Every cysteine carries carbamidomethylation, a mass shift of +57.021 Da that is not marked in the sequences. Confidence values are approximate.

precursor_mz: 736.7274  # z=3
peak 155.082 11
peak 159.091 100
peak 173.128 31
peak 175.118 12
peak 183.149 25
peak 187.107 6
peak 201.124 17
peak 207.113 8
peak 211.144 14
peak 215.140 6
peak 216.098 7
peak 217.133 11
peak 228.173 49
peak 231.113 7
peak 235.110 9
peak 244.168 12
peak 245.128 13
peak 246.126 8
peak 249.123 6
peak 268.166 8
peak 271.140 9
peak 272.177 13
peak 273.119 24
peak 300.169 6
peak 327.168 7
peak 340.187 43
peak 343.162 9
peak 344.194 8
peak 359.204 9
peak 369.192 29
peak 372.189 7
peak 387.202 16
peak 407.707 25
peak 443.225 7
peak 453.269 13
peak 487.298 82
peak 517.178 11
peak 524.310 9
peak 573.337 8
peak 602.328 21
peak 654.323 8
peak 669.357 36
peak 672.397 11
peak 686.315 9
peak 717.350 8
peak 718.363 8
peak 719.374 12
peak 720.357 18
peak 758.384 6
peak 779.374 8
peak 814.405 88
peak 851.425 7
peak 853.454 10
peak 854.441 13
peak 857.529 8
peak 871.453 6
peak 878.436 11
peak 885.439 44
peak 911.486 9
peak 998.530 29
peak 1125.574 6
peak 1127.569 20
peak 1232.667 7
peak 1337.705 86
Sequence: ISWLTNGVPIEIAPDDPSRK
Estimated probability: 99%
Matched intensity: 72%
Cleavages seen: 10 of 19
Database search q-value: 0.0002
Protein match: Neuronal cell adhesion molecule (NRCAM, Q92823)
Residues: 392-411
Organism: Homo sapiens
Peak identities: y4 = 487.30, y5 = 602.33, y6 = 717.35, y7 = 814.41, y7^2+ = 407.71, y8 = 885.44, y8^2+ = 443.23, y9 = 998.53, y10 = 1127.57, y12 = 1337.71, y12^2+ = 669.36, y17^2+ = 911.49, b2 = 201.12, b3 = 387.20, b3-H2O = 369.19, b8-H2O = 853.45, b8-NH3 = 854.44, a2 = 173.13, a3 = 359.20, PI-CO internal = 183.15, PI internal = 211.14, LT internal = 215.14, TN internal = 216.10, NGV internal = 271.14, WL-CO internal = 272.18, TNG internal = 273.12, WL internal = 300.17, PIE internal = 340.19, TNGV internal = 372.19, PIEI internal = 453.27, PIEIA internal = 524.31, immonium W = 159.09

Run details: The sample material stems from Homo sapiens. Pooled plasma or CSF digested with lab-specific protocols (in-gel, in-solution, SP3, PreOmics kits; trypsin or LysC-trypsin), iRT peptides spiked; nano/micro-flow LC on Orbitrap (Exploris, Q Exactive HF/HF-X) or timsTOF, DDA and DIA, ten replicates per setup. Digestion protease: trypsin. Fragmentation by HCD.